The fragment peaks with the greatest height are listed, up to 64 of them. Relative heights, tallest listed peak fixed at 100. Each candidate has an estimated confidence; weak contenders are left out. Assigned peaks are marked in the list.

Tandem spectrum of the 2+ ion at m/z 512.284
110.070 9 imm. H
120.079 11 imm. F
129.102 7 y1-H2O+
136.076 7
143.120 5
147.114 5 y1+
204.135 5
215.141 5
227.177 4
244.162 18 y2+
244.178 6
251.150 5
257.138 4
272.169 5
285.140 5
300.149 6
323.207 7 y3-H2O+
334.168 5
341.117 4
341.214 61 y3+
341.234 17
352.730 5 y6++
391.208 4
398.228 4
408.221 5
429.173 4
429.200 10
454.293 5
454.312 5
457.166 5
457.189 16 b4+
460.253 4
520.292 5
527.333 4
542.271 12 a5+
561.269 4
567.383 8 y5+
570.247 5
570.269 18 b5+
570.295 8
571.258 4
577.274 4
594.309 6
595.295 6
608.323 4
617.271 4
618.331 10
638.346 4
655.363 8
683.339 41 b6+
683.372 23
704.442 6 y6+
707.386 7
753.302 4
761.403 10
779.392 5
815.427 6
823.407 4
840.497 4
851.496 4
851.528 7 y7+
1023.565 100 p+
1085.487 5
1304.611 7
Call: GDFHLLPPK
Est. probability: 99%
Could also be: none close
PTMs: none | Theoretical neutral mass: 1022.5549 Da | Matched intensity: 53% | Backbone bonds with an ion: 7 of 8 | From protein: Phosphoenolpyruvate carboxykinase [GTP] (A0A0K0EJZ6) | Protein's organism: Strongyloides stercoralis | Precursor neutral mass: 1022.553 Da

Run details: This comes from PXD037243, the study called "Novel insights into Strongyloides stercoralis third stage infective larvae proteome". Taxonomy: Strongyloides stercoralis. Conditions of this sample: material: infective third-stage larvae (iL3); time: 3 days agar plate culture; extract: RapiGest SF in TEAB lysate, tryptic digest. Proteolytic enzyme: trypsin. MS/MS acquired on TripleTOF 5600.